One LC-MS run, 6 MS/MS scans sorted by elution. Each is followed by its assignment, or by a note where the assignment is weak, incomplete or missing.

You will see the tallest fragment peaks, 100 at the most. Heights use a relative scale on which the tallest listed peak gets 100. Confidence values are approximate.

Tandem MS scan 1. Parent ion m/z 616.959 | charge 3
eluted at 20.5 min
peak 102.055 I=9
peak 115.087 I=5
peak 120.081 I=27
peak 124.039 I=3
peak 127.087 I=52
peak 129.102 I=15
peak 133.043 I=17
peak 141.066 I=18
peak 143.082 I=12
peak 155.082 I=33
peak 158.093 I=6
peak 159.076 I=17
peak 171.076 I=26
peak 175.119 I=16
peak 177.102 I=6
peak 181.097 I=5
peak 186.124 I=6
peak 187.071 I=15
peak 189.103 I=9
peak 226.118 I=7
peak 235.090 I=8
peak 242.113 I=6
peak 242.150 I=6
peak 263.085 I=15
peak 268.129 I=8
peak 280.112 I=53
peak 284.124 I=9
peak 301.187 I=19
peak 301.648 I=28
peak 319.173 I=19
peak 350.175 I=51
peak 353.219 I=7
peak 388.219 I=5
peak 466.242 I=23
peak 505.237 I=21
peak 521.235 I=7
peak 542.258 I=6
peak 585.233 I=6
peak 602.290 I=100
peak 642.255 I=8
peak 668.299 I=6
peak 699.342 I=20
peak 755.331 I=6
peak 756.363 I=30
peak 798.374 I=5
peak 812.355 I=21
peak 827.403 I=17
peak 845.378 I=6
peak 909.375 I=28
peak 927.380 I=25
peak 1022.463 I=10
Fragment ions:
175.12	y1
319.17	y3
505.24	y5
602.29	y6
301.65	y6^2+
699.34	y7
350.18	y7^2+
756.36	y8
827.40	y9
171.08	b2
284.12	b3
585.23	b6
642.26	b7
909.38	b10
1022.46	b11
158.09	y1-NH3
521.24	b6-CH4SO
845.38	b10-CH4SO
143.08	a2
127.09	internal GP-CO
155.08	internal GP
159.08	internal GE-CO
187.07	internal GE
226.12	internal AGP
242.15	internal GLA
268.13	internal P[+15.9949]GP
102.06	Imm-E
Rank 1: GP[+15.9949]P[+15.9949]GPM[+15.9949]GPP[+15.9949]GLAGPPGESGR (25%); or GPP[+15.9949]GP[+15.9949]M[+15.9949]GPP[+15.9949]GLAGPPGESGR (20%); or GP[+15.9949]P[+15.9949]GP[+15.9949]MGPP[+15.9949]GLAGPPGESGR (15%)

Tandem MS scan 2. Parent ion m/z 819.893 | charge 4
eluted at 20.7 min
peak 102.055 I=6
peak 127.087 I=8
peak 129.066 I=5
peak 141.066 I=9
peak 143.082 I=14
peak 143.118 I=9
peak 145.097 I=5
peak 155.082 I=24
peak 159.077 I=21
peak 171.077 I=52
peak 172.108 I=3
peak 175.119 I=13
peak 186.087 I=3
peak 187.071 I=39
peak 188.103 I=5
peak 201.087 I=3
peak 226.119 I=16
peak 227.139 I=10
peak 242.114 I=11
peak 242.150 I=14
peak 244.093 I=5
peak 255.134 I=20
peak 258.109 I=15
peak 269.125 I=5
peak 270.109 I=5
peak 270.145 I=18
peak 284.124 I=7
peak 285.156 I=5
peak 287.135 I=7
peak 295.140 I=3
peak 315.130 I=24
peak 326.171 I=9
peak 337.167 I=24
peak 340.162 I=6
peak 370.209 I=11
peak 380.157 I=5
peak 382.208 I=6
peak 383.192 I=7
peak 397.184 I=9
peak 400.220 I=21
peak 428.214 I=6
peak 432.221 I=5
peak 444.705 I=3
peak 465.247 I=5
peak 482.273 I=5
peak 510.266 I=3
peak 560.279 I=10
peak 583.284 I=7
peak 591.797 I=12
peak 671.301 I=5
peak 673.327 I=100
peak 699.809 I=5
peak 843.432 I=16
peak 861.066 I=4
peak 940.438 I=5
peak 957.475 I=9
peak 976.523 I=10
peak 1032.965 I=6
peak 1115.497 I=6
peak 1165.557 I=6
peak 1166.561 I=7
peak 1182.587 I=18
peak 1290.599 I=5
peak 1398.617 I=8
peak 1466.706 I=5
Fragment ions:
175.12	y1
432.22	y4
560.28	y6
673.33	y7
337.17	y7^2+
843.43	y9
957.48	y10
1182.59	y13
591.80	y13^2+
1290.60	y28^2+
187.07	b2
258.11	b3
315.13	b4
428.21	b5
287.14	y2-NH3
1165.56	y13-NH3
583.28	y13-NH3^2+
159.08	a2
400.22	a5
127.09	internal PG-CO
129.07	internal AG
143.08	internal AA
155.08	internal PG
171.08	internal P[+15.9949]G
186.09	internal AN
201.09	internal EA
226.12	internal PGA
227.14	internal IP[+15.9949]
242.11	internal P[+15.9949]GA
242.15	internal AGI
270.15	internal P[+15.9949]GV
284.12	internal PGE
285.16	internal NGL
340.16	internal PGAN
370.21	internal P[+15.9949]GAK
383.19	internal P[+15.9949]GVP[+15.9949]
397.18	internal PGANG
510.27	internal PGANGL
102.06	Imm-E
1166.56	y13-NH3 isotope
Rank 1: GEAGIP[+15.9949]GVP[+15.9949]GAKGEDGKDGSPGEPGANGLP[+15.9949]GAAGER (20%); or GEAGIP[+15.9949]GVPGAKGEDGKDGSP[+15.9949]GEPGANGLP[+15.9949]GAAGER (15%)

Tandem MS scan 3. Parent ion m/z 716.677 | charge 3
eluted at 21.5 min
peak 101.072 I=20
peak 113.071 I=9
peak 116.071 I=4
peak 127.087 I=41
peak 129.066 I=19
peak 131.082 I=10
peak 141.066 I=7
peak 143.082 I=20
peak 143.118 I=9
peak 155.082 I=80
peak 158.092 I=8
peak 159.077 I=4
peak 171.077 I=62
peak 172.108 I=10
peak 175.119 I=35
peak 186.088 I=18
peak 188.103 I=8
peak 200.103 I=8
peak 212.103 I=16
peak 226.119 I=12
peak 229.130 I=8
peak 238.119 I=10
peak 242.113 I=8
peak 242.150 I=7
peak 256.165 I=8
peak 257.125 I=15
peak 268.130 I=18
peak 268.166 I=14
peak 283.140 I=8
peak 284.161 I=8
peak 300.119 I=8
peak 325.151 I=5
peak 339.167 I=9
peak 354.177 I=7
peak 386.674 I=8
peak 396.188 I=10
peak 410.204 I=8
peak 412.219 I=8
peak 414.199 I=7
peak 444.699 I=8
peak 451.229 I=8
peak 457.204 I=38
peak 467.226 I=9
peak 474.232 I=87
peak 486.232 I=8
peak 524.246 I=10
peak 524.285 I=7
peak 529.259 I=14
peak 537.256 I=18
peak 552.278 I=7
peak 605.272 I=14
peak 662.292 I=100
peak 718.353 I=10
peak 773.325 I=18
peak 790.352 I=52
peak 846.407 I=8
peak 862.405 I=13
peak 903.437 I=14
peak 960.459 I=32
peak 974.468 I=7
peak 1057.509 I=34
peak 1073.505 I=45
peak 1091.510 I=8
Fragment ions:
175.12	y1
474.23	y4
605.27	y5
662.29	y6
790.35	y7
903.44	y8
960.46	y9
1073.51	y10
537.26	y10^2+
129.07	b2
200.10	b3
257.13	b4
354.18	b5
467.23	b6
524.25	b7
718.35	b9
846.41	b11
974.47	b13
158.09	y1-NH3
457.20	y4-NH3
773.33	y7-NH3
386.67	y7-H2O^2+
1057.51	b14-H2O
101.07	a2
172.11	a3
229.13	a4
127.09	internal GP-CO
131.08	internal GT-CO
141.07	internal GT-H2O
143.08	internal AA
155.08	internal GP
159.08	internal GT
171.08	internal P[+15.9949]G
186.09	internal QG
226.12	internal AGP
242.15	internal LQ
268.13	internal GPP[+15.9949]
284.16	internal P[+15.9949]GL
300.12	internal P[+15.9949]GE
325.15	internal GPP[+15.9949]G
339.17	internal AGPP[+15.9949]
412.22	internal P[+15.9949]GLQ
451.23	internal PPGAAG
Rank 1: GAAGPP[+15.9949]GPPGAAGTP[+15.9949]GLQGMP[+15.9949]GER (55%); or GAAGPP[+15.9949]GPP[+15.9949]GAAGTPGLQGMP[+15.9949]GER (10%); or GAAGPPGPP[+15.9949]GAAGTP[+15.9949]GLQGMP[+15.9949]GER (5%)

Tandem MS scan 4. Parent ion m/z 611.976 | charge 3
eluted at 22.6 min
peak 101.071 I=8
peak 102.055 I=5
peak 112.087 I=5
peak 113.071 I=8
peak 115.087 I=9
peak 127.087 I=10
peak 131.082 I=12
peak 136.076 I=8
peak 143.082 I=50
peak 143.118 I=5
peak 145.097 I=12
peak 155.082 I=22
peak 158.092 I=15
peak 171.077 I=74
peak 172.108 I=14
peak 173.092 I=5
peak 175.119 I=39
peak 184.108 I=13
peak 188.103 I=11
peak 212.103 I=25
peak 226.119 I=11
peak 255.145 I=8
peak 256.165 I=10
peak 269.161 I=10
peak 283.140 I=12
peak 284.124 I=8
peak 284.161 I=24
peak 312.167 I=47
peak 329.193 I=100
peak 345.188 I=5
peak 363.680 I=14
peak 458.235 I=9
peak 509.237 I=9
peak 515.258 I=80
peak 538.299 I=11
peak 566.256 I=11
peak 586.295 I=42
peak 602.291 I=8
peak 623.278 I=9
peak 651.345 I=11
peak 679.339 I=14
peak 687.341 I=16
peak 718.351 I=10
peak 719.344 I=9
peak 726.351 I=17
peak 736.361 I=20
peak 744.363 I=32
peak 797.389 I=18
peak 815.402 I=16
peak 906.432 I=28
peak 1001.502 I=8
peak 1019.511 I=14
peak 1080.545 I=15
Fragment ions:
175.12	y1
329.19	y3
458.24	y4
515.26	y5
586.30	y6
687.34	y7
744.36	y8
815.40	y9
171.08	b2
284.12	b3
566.26	b6
623.28	b7
736.36	b8
906.43	b10
1019.51	b11
158.09	y1-NH3
312.17	y3-NH3
726.35	y8-H2O
363.68	y8-H2O^2+
797.39	y9-H2O
1080.55	y12-H2O
718.35	b8-H2O
1001.50	b11-H2O
143.08	a2
127.09	internal GP-CO
145.10	internal TA-CO
155.08	internal GP
173.09	internal TA
226.12	internal PQ
283.14	internal GPQ
284.16	internal GLP[+15.9949]
509.24	internal P[+15.9949]P[+15.9949]GPQ
101.07	Imm-Q
102.06	Imm-E
112.09	Imm-R-NH3
Rank 1: GP[+15.9949]P[+15.9949]GPQGLP[+15.9949]GLAGTAGEPGR (50%); or GPP[+15.9949]GP[+15.9949]QGLP[+15.9949]GLAGTAGEPGR (20%)

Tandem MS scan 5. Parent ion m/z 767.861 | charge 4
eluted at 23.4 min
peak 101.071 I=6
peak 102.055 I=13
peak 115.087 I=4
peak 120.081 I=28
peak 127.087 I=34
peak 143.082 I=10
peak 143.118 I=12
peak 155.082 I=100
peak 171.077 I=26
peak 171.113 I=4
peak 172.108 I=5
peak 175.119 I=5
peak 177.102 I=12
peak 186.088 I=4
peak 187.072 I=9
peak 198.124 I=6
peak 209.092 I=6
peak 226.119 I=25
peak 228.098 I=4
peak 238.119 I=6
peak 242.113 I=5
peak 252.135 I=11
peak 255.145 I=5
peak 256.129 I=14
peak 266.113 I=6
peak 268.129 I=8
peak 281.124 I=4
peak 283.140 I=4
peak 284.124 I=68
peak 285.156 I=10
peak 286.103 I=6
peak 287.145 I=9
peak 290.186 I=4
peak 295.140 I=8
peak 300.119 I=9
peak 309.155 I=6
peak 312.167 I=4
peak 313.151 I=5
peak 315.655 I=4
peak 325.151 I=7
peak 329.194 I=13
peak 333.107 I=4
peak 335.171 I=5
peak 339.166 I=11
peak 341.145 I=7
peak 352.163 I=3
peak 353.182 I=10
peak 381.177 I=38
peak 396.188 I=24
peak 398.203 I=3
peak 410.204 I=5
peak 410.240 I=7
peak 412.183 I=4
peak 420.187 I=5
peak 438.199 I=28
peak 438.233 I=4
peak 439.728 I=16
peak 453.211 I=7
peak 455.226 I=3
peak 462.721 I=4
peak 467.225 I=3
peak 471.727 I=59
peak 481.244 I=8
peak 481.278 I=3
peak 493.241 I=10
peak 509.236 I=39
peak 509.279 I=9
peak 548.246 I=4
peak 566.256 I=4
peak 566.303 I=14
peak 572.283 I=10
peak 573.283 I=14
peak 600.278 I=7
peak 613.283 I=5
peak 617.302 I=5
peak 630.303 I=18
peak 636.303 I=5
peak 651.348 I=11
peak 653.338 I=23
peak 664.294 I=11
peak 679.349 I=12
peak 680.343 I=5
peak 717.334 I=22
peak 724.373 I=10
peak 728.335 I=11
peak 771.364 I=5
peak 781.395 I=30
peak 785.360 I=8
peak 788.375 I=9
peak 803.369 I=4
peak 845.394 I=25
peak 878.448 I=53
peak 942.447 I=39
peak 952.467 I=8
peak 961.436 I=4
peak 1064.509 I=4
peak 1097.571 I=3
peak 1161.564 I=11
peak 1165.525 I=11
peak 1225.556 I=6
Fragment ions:
175.12	y1
329.19	y3
573.28	y5
287.15	y5^2+
630.30	y6
315.66	y6^2+
717.33	y7
788.38	y8
845.39	y9
942.45	y10
471.73	y10^2+
1225.56	y13
613.28	y13^2+
803.37	y17^2+
171.11	b2
438.23	b5
255.15	y2-NH3
312.17	y3-NH3
462.72	y10-H2O^2+
143.12	a2
410.24	a5
226.12	internal PGA
242.11	internal P[+15.9949]GA
252.14	internal GPP
266.11	internal PGE-H2O
268.13	internal P[+15.9949]GP
283.14	internal GPQ
284.12	internal PGE
309.16	internal GPPG
313.15	internal PGAS
325.15	internal GPP[+15.9949]G
339.17	internal PP[+15.9949]GA
341.15	internal GEPG
381.18	internal P[+15.9949]GPP[+15.9949]
396.19	internal P[+15.9949]GPQ
412.18	internal P[+15.9949]GAP[+15.9949]G
438.20	internal P[+15.9949]GPP[+15.9949]G
453.21	internal P[+15.9949]GPQG
509.24	internal P[+15.9949]GPP[+15.9949]GA
600.28	internal P[+15.9949]GPQGF
101.07	Imm-Q
102.06	Imm-E
120.08	Imm-F
Rank 1: GLP[+15.9949]GPP[+15.9949]GAP[+15.9949]GPQGFQGPPGEPGEPGASGP[+15.9949]MGPR (15%); or GLP[+15.9949]GPP[+15.9949]GAP[+15.9949]GPQGFQGPPGEPGEPGASGPM[+15.9949]GPR (15%)

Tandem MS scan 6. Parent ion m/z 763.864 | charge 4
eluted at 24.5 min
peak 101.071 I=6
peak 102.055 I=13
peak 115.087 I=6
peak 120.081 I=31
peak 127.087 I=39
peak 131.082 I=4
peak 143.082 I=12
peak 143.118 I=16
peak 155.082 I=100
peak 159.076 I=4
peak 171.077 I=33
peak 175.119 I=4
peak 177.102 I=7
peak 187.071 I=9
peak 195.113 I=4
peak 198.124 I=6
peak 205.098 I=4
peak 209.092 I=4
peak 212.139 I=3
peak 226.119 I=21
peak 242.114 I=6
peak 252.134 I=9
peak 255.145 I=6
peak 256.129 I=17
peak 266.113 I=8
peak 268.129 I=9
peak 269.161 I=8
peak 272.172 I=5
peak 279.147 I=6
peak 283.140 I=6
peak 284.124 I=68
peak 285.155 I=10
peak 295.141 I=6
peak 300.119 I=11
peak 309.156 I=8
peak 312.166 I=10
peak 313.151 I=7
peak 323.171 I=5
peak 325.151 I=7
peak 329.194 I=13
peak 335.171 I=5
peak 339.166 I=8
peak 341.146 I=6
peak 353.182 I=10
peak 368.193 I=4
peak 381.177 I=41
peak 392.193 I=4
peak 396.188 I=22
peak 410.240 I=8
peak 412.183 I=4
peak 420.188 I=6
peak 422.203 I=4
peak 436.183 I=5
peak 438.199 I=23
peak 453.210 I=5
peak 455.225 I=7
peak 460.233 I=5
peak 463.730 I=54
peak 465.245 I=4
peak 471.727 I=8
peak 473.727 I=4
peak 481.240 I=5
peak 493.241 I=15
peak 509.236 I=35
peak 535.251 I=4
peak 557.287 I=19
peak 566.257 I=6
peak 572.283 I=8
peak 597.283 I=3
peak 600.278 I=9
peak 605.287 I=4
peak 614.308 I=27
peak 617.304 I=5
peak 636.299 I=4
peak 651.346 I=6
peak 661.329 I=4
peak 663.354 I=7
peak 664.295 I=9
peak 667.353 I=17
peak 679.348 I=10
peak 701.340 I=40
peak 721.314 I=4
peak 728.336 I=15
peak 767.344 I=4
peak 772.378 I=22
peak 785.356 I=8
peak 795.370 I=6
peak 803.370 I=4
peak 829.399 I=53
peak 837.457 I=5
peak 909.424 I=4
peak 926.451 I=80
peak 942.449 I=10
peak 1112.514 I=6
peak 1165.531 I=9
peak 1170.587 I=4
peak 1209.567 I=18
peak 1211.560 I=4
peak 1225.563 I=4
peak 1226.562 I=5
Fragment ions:
175.12	y1
272.17	y2
329.19	y3
460.23	y4
557.29	y5
279.15	y5^2+
614.31	y6
701.34	y7
772.38	y8
829.40	y9
926.45	y10
463.73	y10^2+
1112.51	y12
1209.57	y13
605.29	y13^2+
795.37	y17^2+
255.15	y2-NH3
312.17	y3-NH3
597.28	y6-NH3
909.42	y10-NH3
323.17	b4-H2O
661.33	b8-H2O
143.12	a2
226.12	internal PGA
242.11	internal P[+15.9949]GA
252.13	internal GPP
266.11	internal PGE-H2O
268.13	internal P[+15.9949]GP
283.14	internal GPQ
284.12	internal PGE
309.16	internal GPPG
313.15	internal PGAS
325.15	internal GPP[+15.9949]G
339.17	internal PP[+15.9949]GA
341.15	internal GEPG
381.18	internal P[+15.9949]GPP[+15.9949]
396.19	internal P[+15.9949]GPQ
412.18	internal P[+15.9949]GAP[+15.9949]G
438.20	internal P[+15.9949]GPP[+15.9949]G
453.21	internal P[+15.9949]GPQG
509.24	internal P[+15.9949]GPP[+15.9949]GA
535.25	internal PPGEPG
600.28	internal P[+15.9949]GPQGF
101.07	Imm-Q
102.06	Imm-E
120.08	Imm-F
Rank 1: GLP[+15.9949]GPP[+15.9949]GAP[+15.9949]GPQGFQGPPGEPGEPGASGPMGPR (20%); or GLP[+15.9949]GPP[+15.9949]GAPGPQGFQGPP[+15.9949]GEPGEPGASGPMGPR (15%)

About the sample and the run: The specimen is from Homo sapiens. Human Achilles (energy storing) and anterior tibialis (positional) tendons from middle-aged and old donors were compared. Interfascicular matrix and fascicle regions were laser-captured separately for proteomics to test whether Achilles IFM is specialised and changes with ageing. Experimental condition: material: Achilles tendon; extract: fascicle (laser capture). Proteolysis: trypsin. Data acquired on Q Exactive.